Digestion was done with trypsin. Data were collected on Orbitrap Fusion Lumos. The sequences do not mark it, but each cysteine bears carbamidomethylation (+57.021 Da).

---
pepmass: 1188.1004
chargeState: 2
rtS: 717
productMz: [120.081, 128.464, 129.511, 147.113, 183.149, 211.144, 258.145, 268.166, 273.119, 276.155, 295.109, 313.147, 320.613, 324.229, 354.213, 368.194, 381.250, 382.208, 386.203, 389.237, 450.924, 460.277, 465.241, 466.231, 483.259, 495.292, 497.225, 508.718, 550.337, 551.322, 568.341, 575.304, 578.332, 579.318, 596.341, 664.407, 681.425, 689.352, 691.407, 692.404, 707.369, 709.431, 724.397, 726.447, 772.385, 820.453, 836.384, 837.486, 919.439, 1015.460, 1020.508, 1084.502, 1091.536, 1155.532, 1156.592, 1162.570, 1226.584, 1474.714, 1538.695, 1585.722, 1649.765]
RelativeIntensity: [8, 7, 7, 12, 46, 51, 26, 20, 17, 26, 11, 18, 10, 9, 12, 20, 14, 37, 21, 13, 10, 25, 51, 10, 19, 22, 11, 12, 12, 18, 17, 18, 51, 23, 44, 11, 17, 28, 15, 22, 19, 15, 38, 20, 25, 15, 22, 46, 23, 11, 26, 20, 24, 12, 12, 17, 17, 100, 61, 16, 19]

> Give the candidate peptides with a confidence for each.
LPIGNTIQPSQAATFM(ox)NDAIEK
Assignment confidence: 99%

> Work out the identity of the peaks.
120.08 -> imm(F) | 147.11 -> y(1) | 183.15 -> a(2) | 211.14 -> b(2) | 258.15 -> y(2)-H2O | 268.17 -> int(PIG) | 273.12 -> int(GNT) | 276.16 -> y(2) | 295.11 -> int(FM(ox)) | 324.23 -> b(3) | 381.25 -> b(4) | 382.21 -> int(PIGN) | 386.20 -> int(IGNT) | 389.24 -> y(3) | 460.28 -> y(4) | 483.26 -> int(PIGNT) | 495.29 -> b(5) | 575.30 -> y(5) | 578.33 -> b(6)-H2O | 579.32 -> b(6)-NH3 | 596.34 -> b(6) | 689.35 -> y(6) | 691.41 -> b(7)-H2O | 692.40 -> b(7)-NH3 | 709.43 -> b(7) | 772.39 -> y(7)-CH4SO | 820.45 -> b(8)-NH3 | 836.38 -> y(7) | 837.49 -> b(8) | 1020.51 -> y(9)-CH4SO | 1084.50 -> y(9) | 1091.54 -> y(10)-CH4SO | 1155.53 -> y(10) | 1162.57 -> y(11)-CH4SO | 1226.58 -> y(11) | 1474.71 -> y(14)-CH4SO | 1538.70 -> y(14) | 1649.77 -> y(15)-NH3

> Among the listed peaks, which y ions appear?
y1, y2, y3, y4, y5, y6, y7, y9, y10, y11 and y14.

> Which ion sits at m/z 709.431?
That's b(7) at m/z 709.431, in other words the first 7 residues (LPIGNTI), charge 1+.

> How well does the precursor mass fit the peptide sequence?
The computed m/z is 1188.0992; the error is therefore +1.0 ppm.